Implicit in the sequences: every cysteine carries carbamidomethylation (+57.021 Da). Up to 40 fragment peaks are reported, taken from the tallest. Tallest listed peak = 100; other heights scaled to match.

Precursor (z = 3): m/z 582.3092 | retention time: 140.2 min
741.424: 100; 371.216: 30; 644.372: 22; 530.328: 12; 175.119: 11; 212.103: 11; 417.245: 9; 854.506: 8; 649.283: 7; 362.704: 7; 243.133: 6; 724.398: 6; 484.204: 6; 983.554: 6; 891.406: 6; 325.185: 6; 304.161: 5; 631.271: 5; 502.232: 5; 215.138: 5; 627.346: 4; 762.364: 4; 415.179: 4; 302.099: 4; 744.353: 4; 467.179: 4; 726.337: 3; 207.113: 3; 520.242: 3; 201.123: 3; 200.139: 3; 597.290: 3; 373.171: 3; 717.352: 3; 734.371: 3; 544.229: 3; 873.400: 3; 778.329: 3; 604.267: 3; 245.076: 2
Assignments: 175.119 [y1 +R], 304.161 [y2 +E], 417.245 [y3 +I], 530.328 [y4 +L], 644.372 [y5 +N], 741.424 [y6 +P], 371.216 [y6++], 854.506 [y7 +I], 983.554 [y8 +E], 520.242 [b5], 649.283 [b6 +E], 762.364 [b7 +I], 891.406 [b8 +E], 627.346 [y5-NH3], 724.398 [y6-NH3], 362.704 [y6-NH3++], 502.232 [b5-H2O], 631.271 [b6-H2O], 744.353 [b7-H2O], 873.400 [b8-H2O], 207.113 [a2], 734.371 [a7], 201.123 [int(SL)], 212.103 [int(PN)], 215.138 [int(EI-CO)], 243.133 [int(EI)], 245.076 [int(DE)], 302.099 [int(GDE)], 325.185 [int(IPN)], 373.171 [int(SLGD)], 415.179 [int(LGDE)]
Plausible peptides:
#1 FSLGDEIEIPNLIER | 99%
Modified residues: none
Elemental formula: C78H125N19O26
Calculated mass: 1743.9043 Da
Cleavages seen: 10 of 14
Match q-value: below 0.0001
Protein: Aconitate hydratase A (aco, O67656)
Residues: 594-608
Species: Aquifex aeolicus

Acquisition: Source organism: Aquifex aeolicus. Recorded for this sample: strain: VF5; material: cells; medium: SME mineral medium with thiosulfate under H2/CO2; time: late exponential phase; extract: total protein extract (5% SDS), S-Trap digestion. Digestion enzyme: trypsin. Fragment spectra were generated by HCD and measured on Q Exactive.